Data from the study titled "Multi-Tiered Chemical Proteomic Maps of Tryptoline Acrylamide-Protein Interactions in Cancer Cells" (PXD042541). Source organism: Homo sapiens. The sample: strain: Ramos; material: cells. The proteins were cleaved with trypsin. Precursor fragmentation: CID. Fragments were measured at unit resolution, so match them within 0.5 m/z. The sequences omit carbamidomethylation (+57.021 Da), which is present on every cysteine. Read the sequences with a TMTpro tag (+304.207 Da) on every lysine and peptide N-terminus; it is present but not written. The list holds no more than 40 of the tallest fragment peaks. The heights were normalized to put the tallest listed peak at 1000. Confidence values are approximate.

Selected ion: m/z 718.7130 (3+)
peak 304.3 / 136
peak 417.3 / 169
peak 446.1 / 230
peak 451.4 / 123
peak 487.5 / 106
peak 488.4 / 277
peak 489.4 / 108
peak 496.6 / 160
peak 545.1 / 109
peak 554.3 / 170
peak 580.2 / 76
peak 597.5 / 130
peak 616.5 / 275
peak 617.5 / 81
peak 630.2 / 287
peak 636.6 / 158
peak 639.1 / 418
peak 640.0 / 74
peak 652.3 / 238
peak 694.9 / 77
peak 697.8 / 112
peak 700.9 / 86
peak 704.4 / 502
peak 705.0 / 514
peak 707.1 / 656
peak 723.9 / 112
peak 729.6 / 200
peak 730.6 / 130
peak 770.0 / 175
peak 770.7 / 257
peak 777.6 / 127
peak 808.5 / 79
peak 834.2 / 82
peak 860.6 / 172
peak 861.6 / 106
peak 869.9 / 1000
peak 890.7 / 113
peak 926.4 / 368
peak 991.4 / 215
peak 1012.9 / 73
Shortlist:
- ALCQITDSTMLQAIER	0.99
Formula: C84[13C]7H157N23[15N]2O30S2; Calculated mass: 2153.1145 Da; Matched intensity: 50%; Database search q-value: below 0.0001; From protein: Coatomer subunit gamma-1 (COPG1, Q9Y678); Measured neutral mass: 2153.117 Da
Labelled peaks: 304.3 is y2, 417.3 is y3, 488.4 is y4, 597.5 is b8^2, 616.5 is y5, 617.5 is y5 iso1, 639.1 is b9-H2O^2, 704.4 is b10-H2O^2, 729.6 is y6, 770.0 is b11^2, 777.6 is b4, 860.6 is y7, 861.6 is y7 iso1, 869.9 is b13^2, 890.7 is b5, 926.4 is b14^2